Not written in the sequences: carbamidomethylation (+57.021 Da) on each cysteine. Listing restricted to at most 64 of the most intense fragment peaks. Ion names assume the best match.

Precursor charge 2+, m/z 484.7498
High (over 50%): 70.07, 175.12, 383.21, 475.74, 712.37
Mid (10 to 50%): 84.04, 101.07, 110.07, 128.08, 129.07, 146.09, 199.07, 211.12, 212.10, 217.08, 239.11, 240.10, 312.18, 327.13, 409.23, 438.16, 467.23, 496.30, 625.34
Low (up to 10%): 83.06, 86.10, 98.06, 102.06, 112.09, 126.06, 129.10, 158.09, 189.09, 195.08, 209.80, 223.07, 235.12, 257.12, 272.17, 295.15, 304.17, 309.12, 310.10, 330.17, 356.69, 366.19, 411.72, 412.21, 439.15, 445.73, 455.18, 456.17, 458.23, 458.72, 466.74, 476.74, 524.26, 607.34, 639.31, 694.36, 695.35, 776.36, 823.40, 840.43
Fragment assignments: 175.12: y1 +R; 312.18: y2 +H; 383.21: y3 +A; 496.30: y4 +I; 625.34: y5 +E; 712.37: y6 +S; 356.69: y6++; 840.43: y7 +Q; 257.12: b2 +QQ; 158.09: y1-NH3; 295.15: y2-NH3; 366.19: y3-NH3; 607.34: y5-H2O; 304.17: y5-H2O++; 694.36: y6-H2O; 695.35: y6-NH3; 823.40: y7-NH3; 411.72: y7-H2O++; 412.21: y7-NH3++; 239.11: b2-H2O; 240.10: b2-NH3; 327.13: b3-NH3; 455.18: b4-H2O; 456.17: b4-NH3; 639.31: b6-H2O; 776.36: b7-H2O; 101.07: a1; 475.74: p-H2O++; 189.09: int. SE-CO; 199.07: int. SE-H2O; 217.08: int. SE; 330.17: int. SEI; 458.23: int. QSEI; 84.04: Imm-E-H2O; 86.10: Imm-L/I; 102.06: Imm-E; 110.07: Imm-H; 112.09: Imm-R-NH3
Ranking:
- QQSEIAHR 0.99
Modified residues: none; Molecular formula: C39H65N15O14; Monoisotopic mass: 967.4835 Da; Mass error: +1.6 ppm; Cleavages seen: 7 of 7; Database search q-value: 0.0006; Cleavage: one end was not made by the enzyme

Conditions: The sample was sourced from Ursus arctos arctos. Conditions of this sample: material: blood plasma (EDTA); extract: 50K MWCO filter permeate. Digestion enzyme: trypsin. Acquisition details: instrument Q Exactive HF, fragmentation HCD.